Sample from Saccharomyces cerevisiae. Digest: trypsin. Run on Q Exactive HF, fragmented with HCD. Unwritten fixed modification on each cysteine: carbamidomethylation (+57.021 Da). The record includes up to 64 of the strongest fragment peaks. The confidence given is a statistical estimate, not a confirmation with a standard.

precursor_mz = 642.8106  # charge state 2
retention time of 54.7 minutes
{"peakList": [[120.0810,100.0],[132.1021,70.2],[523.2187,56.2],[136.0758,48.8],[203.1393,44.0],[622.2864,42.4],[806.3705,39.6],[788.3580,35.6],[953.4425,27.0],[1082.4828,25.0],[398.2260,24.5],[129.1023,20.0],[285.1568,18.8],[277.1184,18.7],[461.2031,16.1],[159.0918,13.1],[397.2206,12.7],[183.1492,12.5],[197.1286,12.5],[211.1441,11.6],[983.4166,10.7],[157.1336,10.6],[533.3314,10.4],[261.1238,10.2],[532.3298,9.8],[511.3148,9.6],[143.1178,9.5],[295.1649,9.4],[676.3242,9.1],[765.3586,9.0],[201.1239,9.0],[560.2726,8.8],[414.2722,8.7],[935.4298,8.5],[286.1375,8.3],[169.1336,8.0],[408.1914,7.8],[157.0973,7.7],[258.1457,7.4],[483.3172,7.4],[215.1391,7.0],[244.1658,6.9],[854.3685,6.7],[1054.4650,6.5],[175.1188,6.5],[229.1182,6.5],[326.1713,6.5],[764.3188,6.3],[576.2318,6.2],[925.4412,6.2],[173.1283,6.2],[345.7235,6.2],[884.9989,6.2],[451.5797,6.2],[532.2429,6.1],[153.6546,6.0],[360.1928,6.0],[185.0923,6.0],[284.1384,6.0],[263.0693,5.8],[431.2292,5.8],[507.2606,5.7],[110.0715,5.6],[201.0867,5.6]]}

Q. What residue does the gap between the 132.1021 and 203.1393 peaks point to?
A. They sit 71.0372 apart, and that matches alanine (A) (residue mass 71.0371).

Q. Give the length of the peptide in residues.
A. Its length is 11 residues.

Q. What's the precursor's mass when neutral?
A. Computed: 1283.607 Da. Method: (m/z − 1.00728) × 2.

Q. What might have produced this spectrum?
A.
1. VPYFDPSFEAL: 0.99

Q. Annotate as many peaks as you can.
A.
120.0810 → F immonium
132.1021 → y1
523.2187 → int(PYFD)
136.0758 → Y immonium
203.1393 → y2
622.2864 → b5
806.3705 → b7
788.3580 → b7-H2O
953.4425 → b8
1082.4828 → b9
277.1184 → int(FE)
461.2031 → int(PSFE)
197.1286 → b2
261.1238 → int(PY)
935.4298 → b8-H2O
169.1336 → a2
408.1914 → int(PYF)
157.0973 → int(PS-CO)
925.4412 → a8
532.2429 → int(PSFEA)
360.1928 → b3
185.0923 → int(PS)
507.2606 → b4
201.0867 → int(EA)

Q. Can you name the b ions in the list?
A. b2, b3, b4, b5, b7, b8 and b9.

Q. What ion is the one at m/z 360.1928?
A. m/z 360.1928 corresponds to b3, i.e. the first 3 residues (VPY), charge 1+.

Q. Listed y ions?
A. y1 and y2.